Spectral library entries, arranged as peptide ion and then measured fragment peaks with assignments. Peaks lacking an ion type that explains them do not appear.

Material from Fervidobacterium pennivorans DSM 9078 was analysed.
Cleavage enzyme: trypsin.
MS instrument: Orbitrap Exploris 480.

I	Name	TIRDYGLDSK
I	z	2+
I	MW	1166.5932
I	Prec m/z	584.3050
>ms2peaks
129.102:51[y(1)-H2O]  130.086:20[y(1)-NH3]  147.113:33[y(1)]  171.113:4[internal GL]  187.144:16[a(2)]  215.139:3[b(2)]  216.134:16[y(2)-H2O]  217.116:3[y(2)-NH3]  234.145:79[y(2)]  349.172:9[y(3)]
371.242:4[b(3)]  486.268:8[b(4)]  575.297:8[prec-H2O++]  575.799:8[prec-H2O++ isotope]  649.331:3[b(5)]  682.335:3[y(6)]  706.350:17[b(6)]  791.442:13[a(7)]  797.368:3[y(7)]  819.437:17[b(7)]
934.462:100[b(8)]  953.463:3[y(8)]  993.496:3[a(9)]  1003.493:4[b(9)-H2O]  1021.492:11[b(9)]
Posterior probability: 99%

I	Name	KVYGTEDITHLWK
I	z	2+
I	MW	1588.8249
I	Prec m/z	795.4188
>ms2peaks
129.102:100[y(1)-H2O]  136.076:11[imm Y]  147.113:8[y(1)]  159.092:5[imm W]  210.160:5[b(2)-H2O]  228.171:9[b(2)]  333.192:23[y(2)]  391.235:4[b(3)]  446.276:7[y(3)]  563.779:6[b(10)-H2O++]
572.783:12[b(10)++]  583.337:8[y(4)]  629.327:6[b(11)++]  681.836:6[y(11)++]  684.383:8[y(5)]  722.367:4[b(12)++]  786.912:6[prec-NH3++]  797.466:5[y(6)]  912.491:6[y(7)]  1007.504:9[b(9)]
1041.531:5[y(8)]  1142.579:6[y(9)]  1144.562:8[b(10)]  1199.604:18[y(10)]  1257.642:11[b(11)]  1362.667:39[y(11)]  1461.739:9[y(12)]
Posterior probability: 99%